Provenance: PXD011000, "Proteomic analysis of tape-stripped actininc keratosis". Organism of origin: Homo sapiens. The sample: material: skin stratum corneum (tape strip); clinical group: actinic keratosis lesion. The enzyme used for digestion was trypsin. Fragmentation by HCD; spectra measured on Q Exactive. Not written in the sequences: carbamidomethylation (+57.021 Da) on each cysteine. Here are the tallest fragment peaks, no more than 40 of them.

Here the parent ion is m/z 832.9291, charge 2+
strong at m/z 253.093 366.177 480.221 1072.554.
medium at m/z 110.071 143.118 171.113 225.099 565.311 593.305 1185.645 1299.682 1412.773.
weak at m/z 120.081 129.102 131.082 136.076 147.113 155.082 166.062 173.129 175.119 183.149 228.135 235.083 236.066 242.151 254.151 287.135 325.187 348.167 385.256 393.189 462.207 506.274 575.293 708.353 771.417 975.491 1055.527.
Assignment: DHINLPGFSGQNPLR - 0.99
Formula: C73H113N23O22; Calculated mass: 1663.8431 Da; Share of listed intensity explained: 84%; Source protein: Purine nucleoside phosphorylase (PNP, P00491); Location: 134-148; Taxon: Homo sapiens; Measured neutral mass: 1663.844 Da; Order taken from the database: D1-H2, P6-F8, S9-N12, P13-L14
Peaks accounted for:
175.119 y1
385.256 y3
771.417 y7
1072.554 y10
1185.645 y11
1299.682 y12
1412.773 y13
253.093 b2
366.177 b3
480.221 b4
593.305 b5
1055.527 y10-NH3
235.083 b2-H2O
348.167 b3-H2O
462.207 b4-H2O
575.293 b5-H2O
225.099 a2
565.311 a5
155.082 int(PG)
228.135 int(IN)
325.187 int(NLP)
110.071 imm. H
120.081 imm. F